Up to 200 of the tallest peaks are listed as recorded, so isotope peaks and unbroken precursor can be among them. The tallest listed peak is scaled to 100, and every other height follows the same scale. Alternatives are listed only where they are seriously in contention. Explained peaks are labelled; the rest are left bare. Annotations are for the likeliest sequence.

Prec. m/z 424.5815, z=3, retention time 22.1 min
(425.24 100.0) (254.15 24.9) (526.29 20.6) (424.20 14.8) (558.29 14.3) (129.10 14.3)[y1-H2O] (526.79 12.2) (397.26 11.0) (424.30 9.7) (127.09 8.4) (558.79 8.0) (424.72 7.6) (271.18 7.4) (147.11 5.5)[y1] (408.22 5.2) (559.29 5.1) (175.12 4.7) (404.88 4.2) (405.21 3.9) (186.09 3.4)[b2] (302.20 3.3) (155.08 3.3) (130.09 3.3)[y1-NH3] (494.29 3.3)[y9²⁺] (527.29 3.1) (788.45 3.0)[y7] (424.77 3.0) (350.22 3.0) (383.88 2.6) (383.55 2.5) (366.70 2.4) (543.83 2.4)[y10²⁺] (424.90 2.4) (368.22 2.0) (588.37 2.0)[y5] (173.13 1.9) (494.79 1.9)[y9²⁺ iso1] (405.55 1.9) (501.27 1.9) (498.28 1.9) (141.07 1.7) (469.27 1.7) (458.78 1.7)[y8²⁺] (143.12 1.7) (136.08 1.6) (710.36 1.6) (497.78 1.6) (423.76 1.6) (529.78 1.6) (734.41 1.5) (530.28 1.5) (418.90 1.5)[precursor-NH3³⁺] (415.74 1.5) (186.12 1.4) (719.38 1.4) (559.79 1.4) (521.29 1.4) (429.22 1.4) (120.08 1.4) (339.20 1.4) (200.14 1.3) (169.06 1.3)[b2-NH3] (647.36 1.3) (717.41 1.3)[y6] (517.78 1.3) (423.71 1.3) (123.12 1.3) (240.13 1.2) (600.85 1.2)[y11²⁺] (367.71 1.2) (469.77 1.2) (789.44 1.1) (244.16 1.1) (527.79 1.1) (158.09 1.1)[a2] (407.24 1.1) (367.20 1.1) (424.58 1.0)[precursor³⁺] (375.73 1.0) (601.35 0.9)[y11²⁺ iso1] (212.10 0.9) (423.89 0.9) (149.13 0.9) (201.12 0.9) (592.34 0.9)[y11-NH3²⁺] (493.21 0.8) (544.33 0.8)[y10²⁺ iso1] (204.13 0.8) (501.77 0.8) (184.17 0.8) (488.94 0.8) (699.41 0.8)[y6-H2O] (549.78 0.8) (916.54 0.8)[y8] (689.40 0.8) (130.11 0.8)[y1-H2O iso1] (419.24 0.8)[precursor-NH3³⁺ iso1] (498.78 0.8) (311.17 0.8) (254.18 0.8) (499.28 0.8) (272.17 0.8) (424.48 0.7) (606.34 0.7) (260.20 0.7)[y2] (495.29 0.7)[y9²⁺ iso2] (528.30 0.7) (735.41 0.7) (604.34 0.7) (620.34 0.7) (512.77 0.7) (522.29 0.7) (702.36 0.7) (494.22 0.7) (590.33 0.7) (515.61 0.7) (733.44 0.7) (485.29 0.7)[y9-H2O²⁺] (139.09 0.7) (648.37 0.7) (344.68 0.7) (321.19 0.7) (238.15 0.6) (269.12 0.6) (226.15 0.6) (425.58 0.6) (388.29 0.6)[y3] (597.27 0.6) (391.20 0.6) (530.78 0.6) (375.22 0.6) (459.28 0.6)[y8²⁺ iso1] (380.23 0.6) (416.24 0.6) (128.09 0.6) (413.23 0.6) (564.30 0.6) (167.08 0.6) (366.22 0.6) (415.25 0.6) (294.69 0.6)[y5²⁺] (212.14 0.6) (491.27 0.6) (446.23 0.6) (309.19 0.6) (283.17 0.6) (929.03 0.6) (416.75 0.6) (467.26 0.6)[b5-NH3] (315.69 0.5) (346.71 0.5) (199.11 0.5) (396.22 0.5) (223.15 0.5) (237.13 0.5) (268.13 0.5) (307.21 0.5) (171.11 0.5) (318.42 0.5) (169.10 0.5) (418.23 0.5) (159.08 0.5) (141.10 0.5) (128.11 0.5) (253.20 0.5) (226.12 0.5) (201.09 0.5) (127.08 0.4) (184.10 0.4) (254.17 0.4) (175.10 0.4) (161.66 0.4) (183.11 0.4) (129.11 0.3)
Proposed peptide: ANVAKAEAEKIK
Match confidence: 99%
Lower-ranked matches: none
Precursor mass error: -1.4 ppm; Intensity explained: 13%; Protein: Large ribosomal subunit protein bL12m (MRPL12, P52815); Protein positions: 174-185; Taxon: Homo sapiens

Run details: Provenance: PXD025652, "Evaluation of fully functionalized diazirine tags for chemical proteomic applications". This sample is of Homo sapiens origin. Proteolysis was carried out with trypsin. Instrument: Orbitrap Fusion Lumos; fragmentation: HCD.